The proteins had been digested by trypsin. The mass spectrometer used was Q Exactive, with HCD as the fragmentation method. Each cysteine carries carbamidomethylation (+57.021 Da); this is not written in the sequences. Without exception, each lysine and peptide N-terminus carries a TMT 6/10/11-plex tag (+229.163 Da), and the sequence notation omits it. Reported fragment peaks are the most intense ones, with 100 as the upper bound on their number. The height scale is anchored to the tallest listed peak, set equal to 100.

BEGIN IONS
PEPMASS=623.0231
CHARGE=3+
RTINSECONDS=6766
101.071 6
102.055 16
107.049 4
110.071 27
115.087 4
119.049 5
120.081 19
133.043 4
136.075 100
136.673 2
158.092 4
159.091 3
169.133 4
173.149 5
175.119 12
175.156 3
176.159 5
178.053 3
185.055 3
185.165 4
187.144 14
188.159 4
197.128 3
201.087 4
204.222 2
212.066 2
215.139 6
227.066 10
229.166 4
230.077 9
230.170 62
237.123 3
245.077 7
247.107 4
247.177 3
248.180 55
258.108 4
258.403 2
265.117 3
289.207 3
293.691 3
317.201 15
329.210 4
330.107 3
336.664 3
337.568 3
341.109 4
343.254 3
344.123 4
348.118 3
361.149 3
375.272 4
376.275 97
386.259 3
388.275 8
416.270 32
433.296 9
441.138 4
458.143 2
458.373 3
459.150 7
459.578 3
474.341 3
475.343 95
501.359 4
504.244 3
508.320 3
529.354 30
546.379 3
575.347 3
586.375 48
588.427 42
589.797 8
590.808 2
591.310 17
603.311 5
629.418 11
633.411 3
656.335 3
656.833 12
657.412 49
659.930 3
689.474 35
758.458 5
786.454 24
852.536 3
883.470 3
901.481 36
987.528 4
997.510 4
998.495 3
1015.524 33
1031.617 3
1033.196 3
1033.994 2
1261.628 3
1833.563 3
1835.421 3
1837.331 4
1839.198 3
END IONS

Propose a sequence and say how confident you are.
SVLGAEDNYTLVK (0.99)

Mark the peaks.
ion	m/z
y1	376.28
y2	475.34
y3	588.43
y4	689.47
y5	852.54
b1	317.20
b2	416.27
b3	529.35
b4	586.38
b5	657.41
b6	786.45
b7	901.48
b8	1015.52
b7-18	883.47
b8-18	997.51
b8-17	998.50
b10-18	1261.63
a1	289.21
a2	388.28
a3	501.36
a5	629.42
a6	758.46
a8	987.53
TL-28 internal	187.14
TL-18 internal	197.13
AE internal	201.09
TL internal	215.14
ED-18 internal	227.07
DN internal	230.08
YT-28 internal	237.12
ED internal	245.08
YT-18 internal	247.11
GAE internal	258.11
YT internal	265.12
immonium E	102.06
immonium Y	136.08
cleaved tag	230.17

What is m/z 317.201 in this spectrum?
The annotation at m/z 317.201 is b1, which stands for the first residue (S), charge 1+.

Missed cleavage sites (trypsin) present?
No missed sites.